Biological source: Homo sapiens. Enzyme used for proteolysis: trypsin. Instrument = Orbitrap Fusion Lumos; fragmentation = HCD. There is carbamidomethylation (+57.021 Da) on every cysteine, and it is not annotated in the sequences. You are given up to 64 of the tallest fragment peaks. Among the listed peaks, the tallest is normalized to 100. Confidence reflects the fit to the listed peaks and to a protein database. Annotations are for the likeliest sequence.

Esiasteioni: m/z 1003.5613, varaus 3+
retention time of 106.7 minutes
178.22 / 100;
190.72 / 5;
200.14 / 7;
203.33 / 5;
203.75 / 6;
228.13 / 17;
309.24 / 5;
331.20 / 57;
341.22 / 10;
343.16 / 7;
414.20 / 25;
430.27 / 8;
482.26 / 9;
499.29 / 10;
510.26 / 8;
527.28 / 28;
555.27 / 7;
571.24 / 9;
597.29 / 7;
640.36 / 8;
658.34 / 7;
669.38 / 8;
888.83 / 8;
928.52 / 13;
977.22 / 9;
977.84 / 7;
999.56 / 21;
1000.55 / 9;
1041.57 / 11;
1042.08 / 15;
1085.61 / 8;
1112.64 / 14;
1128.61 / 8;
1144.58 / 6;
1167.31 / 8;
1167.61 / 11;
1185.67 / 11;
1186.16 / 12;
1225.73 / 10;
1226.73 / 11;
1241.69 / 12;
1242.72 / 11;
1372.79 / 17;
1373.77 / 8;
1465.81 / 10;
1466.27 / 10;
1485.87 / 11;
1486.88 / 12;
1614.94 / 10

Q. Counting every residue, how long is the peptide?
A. It has 26 residues.

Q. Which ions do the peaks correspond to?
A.
- 200.14: internal LN-CO
- 228.13: internal LN
- 331.20: y3
- 343.16: internal DLN
- 414.20: b4
- 430.27: y4
- 499.29: a5
- 510.26: b5-NH3
- 527.28: b5
- 597.29: internal PEQLE
- 640.36: b6
- 928.52: y7
- 999.56: y8
- 1041.57: y17++
- 1112.64: y9
- 1128.61: y19++
- 1225.73: y10
- 1226.73: y10 iso1
- 1241.69: y21++
- 1372.79: y11
- 1485.87: y12
- 1486.88: y12 iso1
- 1614.94: y13

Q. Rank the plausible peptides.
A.
* ADLNIILSSPEQLELFLLAQQK[GG]VPSK, 99%